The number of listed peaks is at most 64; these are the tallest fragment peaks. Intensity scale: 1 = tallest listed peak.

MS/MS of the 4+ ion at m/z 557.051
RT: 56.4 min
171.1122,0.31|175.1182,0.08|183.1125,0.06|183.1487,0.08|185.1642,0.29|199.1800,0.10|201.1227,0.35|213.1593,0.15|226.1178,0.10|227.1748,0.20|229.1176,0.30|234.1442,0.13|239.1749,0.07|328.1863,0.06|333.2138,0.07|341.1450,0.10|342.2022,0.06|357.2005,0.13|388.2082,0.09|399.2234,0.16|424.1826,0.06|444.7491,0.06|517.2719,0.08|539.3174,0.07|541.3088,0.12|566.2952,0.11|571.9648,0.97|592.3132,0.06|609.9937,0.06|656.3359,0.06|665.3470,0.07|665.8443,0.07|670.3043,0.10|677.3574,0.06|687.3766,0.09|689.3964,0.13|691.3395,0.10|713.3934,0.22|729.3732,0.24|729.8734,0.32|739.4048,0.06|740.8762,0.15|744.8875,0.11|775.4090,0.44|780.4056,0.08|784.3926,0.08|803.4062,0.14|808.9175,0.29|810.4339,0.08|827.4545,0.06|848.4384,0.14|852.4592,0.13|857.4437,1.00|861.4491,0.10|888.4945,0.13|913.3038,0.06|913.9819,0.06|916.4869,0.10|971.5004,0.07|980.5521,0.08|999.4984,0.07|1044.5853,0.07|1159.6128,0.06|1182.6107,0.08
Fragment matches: 234.1442 [y2 +SK], 333.2138 [y3 +V], 541.3088 [y5 +HA], 656.3359 [y6 +D], 803.4062 [y7 +F], 916.4869 [y8 +L], 1044.5853 [y9 +K], 1159.6128 [y10 +D], 687.3766 [y12^2+ +TL], 744.8875 [y13^2+ +D], 780.4056 [y14^2+ +A], 808.9175 [y15^2+ +G], 857.4437 [y16^2+ +P], 571.9648 [y16^3+], 913.9819 [y17^2+ +I], 971.5004 [y18^2+ +D], 171.1122 [b2 +AV], 399.2234 [b4 +ID], 848.4384 [y16-H2O^2+], 185.1642 [int. VI-CO], 201.1227 [int. ID-CO], 213.1593 [int. VI], 226.1178 [int. PGA], 229.1176 [int. ID], 328.1863 [int. VID], 341.1450 [int. PGAD], 342.2022 [int. IDI]
Candidate: AVIDIPGADTLDKLFDHAVSK
Assignment confidence: 0.99
Formula: C100H161N25O32 | Calculated monoisotopic mass: 2224.1739 Da | Matched intensity: 57% | Measured neutral mass: 2224.175 Da | Residues whose order the peaks leave open: A1-V2, T10-L11, H17-A18, S20-K21

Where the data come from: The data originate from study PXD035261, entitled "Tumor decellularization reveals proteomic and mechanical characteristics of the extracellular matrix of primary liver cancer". Origin (species): Homo sapiens. Digestion protease: trypsin. Fragment spectra were generated by HCD and measured on Orbitrap Fusion Lumos.